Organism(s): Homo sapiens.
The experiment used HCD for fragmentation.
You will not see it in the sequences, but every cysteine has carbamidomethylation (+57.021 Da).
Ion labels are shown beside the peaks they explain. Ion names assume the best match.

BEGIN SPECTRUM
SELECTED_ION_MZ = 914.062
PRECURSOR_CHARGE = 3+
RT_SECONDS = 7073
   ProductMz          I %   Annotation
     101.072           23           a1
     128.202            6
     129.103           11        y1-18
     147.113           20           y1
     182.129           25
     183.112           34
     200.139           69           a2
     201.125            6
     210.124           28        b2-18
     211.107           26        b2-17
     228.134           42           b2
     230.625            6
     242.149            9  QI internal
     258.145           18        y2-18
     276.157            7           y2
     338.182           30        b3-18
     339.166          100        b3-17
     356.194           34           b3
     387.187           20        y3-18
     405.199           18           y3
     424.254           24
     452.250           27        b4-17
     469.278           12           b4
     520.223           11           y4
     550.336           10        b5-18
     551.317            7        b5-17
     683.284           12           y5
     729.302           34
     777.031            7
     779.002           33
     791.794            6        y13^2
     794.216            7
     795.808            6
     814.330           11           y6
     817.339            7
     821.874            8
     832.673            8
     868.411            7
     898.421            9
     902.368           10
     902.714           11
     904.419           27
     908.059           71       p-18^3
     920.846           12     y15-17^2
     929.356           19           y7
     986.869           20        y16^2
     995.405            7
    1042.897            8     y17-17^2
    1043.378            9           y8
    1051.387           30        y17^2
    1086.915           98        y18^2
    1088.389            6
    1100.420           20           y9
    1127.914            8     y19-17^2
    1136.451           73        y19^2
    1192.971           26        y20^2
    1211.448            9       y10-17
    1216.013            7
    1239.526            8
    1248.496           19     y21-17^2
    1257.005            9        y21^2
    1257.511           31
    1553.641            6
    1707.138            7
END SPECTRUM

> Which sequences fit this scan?
QVQIVAEDQFCGHQGNDMYDEEK
Match confidence: 99%

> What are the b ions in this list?
b2, b3 and b4.

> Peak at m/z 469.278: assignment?
m/z 469.278 is due to b4, that is, the first 4 residues (QVQI), charge 1+.